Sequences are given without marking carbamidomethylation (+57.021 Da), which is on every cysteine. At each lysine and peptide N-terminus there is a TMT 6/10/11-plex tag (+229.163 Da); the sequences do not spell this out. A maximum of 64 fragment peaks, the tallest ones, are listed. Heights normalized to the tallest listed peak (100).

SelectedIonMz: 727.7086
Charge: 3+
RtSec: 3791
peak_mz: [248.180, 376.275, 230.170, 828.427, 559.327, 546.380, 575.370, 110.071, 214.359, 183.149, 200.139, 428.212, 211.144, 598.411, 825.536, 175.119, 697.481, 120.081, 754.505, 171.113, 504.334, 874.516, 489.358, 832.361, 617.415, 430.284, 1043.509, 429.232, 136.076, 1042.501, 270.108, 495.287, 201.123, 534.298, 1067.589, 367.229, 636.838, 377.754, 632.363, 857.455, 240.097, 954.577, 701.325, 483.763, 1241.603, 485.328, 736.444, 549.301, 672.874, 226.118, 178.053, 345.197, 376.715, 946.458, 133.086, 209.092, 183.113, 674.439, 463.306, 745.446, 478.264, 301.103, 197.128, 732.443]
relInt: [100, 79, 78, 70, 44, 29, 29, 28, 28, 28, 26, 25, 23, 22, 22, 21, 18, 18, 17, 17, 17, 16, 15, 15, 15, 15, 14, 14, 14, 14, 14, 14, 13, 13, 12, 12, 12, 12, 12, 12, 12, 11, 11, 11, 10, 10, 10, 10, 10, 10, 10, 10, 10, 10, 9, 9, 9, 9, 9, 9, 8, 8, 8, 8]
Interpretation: SIEPGDIPTPLMAEYYR (prob. 90%)
Molecular formula: C96[13C]4H154N21[15N]O30S; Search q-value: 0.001; Order not shown by the fragments: S1-I2, P4-D6, I7-T9, P10-L11, A13-Y16
Peak assignments: 136.076 = imm(Y), 175.119 = y1, 230.170 = tag ion, 430.284 = b2, 559.327 = b3, 701.325 = y5, 828.427 = b6, 832.361 = y6, 1042.501 = y8, 1043.509 = y8 13C

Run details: Proteins were cut into peptides with trypsin.